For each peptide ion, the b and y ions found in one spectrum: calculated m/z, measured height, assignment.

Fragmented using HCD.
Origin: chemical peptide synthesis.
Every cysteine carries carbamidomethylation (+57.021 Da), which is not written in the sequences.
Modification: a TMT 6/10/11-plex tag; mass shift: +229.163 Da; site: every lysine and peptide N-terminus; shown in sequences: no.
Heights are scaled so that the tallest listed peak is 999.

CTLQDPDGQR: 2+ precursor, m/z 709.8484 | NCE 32
- 175.12=90 "y1"
- 360.20=490 "y3"
- 390.20=70 "b1"
- 491.25=50 "b2"
- 572.28=979 "y5"
- 604.33=70 "b3"
- 687.31=10 "y6"
- 732.39=70 "b4"
- 815.36=20 "y7"
- 847.42=999 "b5"
- 928.45=20 "y8"
- 1029.50=30 "y9"
- 1059.50=210 "b7"
- 1116.52=10 "b8"
- 1244.58=20 "b9"

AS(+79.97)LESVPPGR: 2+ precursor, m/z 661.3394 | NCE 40
- 175.12=420 "y1"
- 232.14=20 "y2"
- 301.21=160 "b1"
- 329.19=60 "y3"
- 426.25=380 "y4"
- 468.21=20 "b2"
- 525.31=40 "y5"
- 612.35=999 "y6"
- 710.33=40 "b4"
- 741.39=40 "y7"
- 854.47=60 "y8"

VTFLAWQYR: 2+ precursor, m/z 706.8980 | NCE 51
- 175.12=799 "y1"
- 329.24=689 "b1"
- 338.18=140 "y2"
- 430.29=889 "b2"
- 466.24=60 "y3"
- 577.35=999 "b3"
- 652.32=50 "y4"
- 690.44=490 "b4"
- 723.36=30 "y5"
- 761.48=140 "b5"
- 836.44=30 "y6"
- 983.51=10 "y7"
- 1084.56=10 "y8"

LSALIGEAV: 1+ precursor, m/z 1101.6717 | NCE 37
- 189.12=20 "y2"
- 343.25=320 "b1"
- 430.29=440 "b2"
- 501.32=999 "b3"
- 614.41=909 "b4"
- 727.49=210 "b5"
- 784.51=140 "b6"
- 913.56=130 "b7"
- 984.59=30 "b8"

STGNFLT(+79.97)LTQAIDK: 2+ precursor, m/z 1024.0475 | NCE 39
- 317.20=200 "b1"
- 376.28=999 "y1"
- 418.25=120 "b2"
- 475.27=110 "b3"
- 491.30=290 "y2"
- 509.31=90 "y7++"
- 589.31=390 "b4"
- 604.39=150 "y3"
- 675.42=170 "y4"
- 736.38=320 "b5"
- 803.48=100 "y5"
- 849.47=170 "b6"
- 904.53=190 "y6"
- 1017.61=210 "y7"
- 1556.79=20 "b12"

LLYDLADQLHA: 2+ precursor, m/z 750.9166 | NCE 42
- 227.11=999 "y2"
- 340.20=60 "y3"
- 343.25=470 "b1"
- 456.34=350 "b2"
- 619.40=110 "b3"
- 734.43=679 "b4"
- 847.51=180 "b5"
- 918.55=80 "b6"
- 1033.58=260 "b7"
- 1161.64=70 "b8"

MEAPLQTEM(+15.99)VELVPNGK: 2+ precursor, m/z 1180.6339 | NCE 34
- 361.21=60 "b1"
- 376.28=50 "y1"
- 433.30=70 "y2"
- 490.25=220 "b2"
- 547.34=10 "y3"
- 561.29=270 "b3"
- 644.39=999 "y4"
- 658.34=30 "b4"
- 743.46=130 "y5"
- 771.43=80 "b5"
- 856.55=60 "y6"
- 899.49=130 "b6"
- 900.49=40 "y14++"
- 985.59=70 "y7"
- 1000.53=40 "b7"
- 1084.66=30 "y8"
- 1129.58=50 "b8"
- 1231.69=10 "y9"
- 1276.61=20 "b9"
- 1375.68=20 "b10"
- 1461.78=20 "y11"
- 1504.72=30 "b11"
- 1617.81=30 "b12"
- 1716.88=40 "b13"

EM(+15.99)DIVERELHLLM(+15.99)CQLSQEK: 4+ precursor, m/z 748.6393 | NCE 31
- 317.19=30 "y3++"
- 360.71=60 "y4++"
- 376.28=290 "y1"
- 417.25=20 "y5++"
- 481.28=10 "y6++"
- 499.92=80 "b10+++"
- 505.32=390 "y2"
- 537.62=60 "b11+++"
- 561.29=30 "y7++"
- 575.31=50 "b12+++"
- 621.28=70 "b3"
- 624.33=240 "b13+++"
- 625.33=20 "y13+++"
- 633.38=360 "y3"
- 634.81=30 "y8++"
- 677.36=10 "y14+++"
- 677.67=130 "b14+++"
- 680.85=100 "b9++"
- 691.35=20 "y9++"
- 720.41=999 "y4"
- 749.38=519 "b10++"
- 758.05=290 "b16+++"
- 787.06=130 "b17+++"
- 791.09=20 "y17+++"
- 805.92=230 "b11++"
- 829.75=60 "b18+++"
- 833.49=340 "y5"
- 862.47=270 "b12++"
- 872.76=40 "b19+++"
- 935.98=150 "b13++"
- 961.55=60 "y6"
- 1016.00=60 "b14++"
- 1080.03=120 "b15++"
- 1121.58=70 "y7"
- 1136.57=60 "b16++"
- 1180.09=10 "b17++"
- 1268.62=20 "y8"

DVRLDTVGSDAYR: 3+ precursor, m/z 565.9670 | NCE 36
- 175.12=330 "y1"
- 300.69=160 "b3++"
- 338.18=30 "y2"
- 345.20=569 "b1"
- 357.23=30 "b4++"
- 409.22=549 "y3"
- 414.74=999 "b5++"
- 444.27=60 "b2"
- 465.27=70 "b6++"
- 514.80=40 "b7++"
- 524.25=30 "y4"
- 543.31=40 "b8++"
- 586.83=40 "b9++"
- 611.28=50 "y5"
- 626.82=10 "y11++"
- 644.34=859 "b10++"
- 668.30=320 "y6"
- 676.35=599 "y12++"
- 679.86=200 "b11++"
- 761.39=60 "b12++"
- 767.37=90 "y7"
- 868.42=240 "y8"
- 983.44=30 "y9"
- 1096.53=30 "y10"

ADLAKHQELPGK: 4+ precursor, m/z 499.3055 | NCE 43
- 265.68=130 "y3++"
- 301.21=30 "b1"
- 365.56=80 "b6+++"
- 376.28=200 "y1"
- 408.25=150 "b7+++"
- 416.23=280 "b2"
- 433.30=360 "y2"
- 451.26=70 "b8+++"
- 479.31=999 "b5++"
- 529.32=120 "b3"
- 530.35=659 "y3"
- 547.84=420 "b6++"
- 600.36=70 "b4"
- 611.87=60 "b7++"
- 643.43=50 "y4"
- 676.39=40 "b8++"
- 772.48=10 "y5"

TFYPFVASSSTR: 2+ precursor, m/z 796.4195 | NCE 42
- 175.12=549 "y1"
- 276.17=120 "y2"
- 331.22=999 "b1"
- 363.20=100 "y3"
- 450.23=70 "y4"
- 478.29=909 "b2"
- 537.26=120 "y5"
- 608.30=160 "y6"
- 641.35=839 "b3"
- 707.37=90 "y7"
- 738.40=40 "b4"
- 854.44=70 "y8"
- 885.47=380 "b5"
- 951.49=500 "y9"
- 984.54=70 "b6"
- 1055.58=40 "b7"
- 1114.55=130 "y10"
- 1261.62=120 "y11"

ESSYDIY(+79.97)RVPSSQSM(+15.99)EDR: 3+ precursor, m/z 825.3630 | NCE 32
- 175.12=819 "y1"
- 290.15=410 "y2"
- 359.21=230 "b1"
- 446.24=70 "b2"
- 526.72=110 "y9++"
- 533.28=70 "b3"
- 653.26=70 "y5"
- 662.29=609 "b8++"
- 696.34=110 "b4"
- 711.83=609 "b9++"
- 811.37=999 "b5"
- 832.36=450 "y13++"
- 847.39=110 "b12++"
- 911.42=80 "b13++"
- 924.45=160 "b6"
- 971.41=40 "y15++"
- 1052.43=280 "y9"
- 1058.44=80 "y17++"
- 1092.97=110 "b16++"
- 1150.48=160 "b17++"
- 1307.60=60 "y11"

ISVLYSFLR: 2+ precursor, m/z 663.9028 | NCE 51
- 175.12=899 "y1"
- 288.20=90 "y2"
- 343.25=450 "b1"
- 430.29=999 "b2"
- 435.27=70 "y3"
- 522.30=50 "y4"
- 529.35=899 "b3"
- 642.44=609 "b4"
- 685.37=40 "y5"
- 798.45=30 "y6"
- 805.50=110 "b5"
- 892.53=20 "b6"
- 984.55=30 "y8"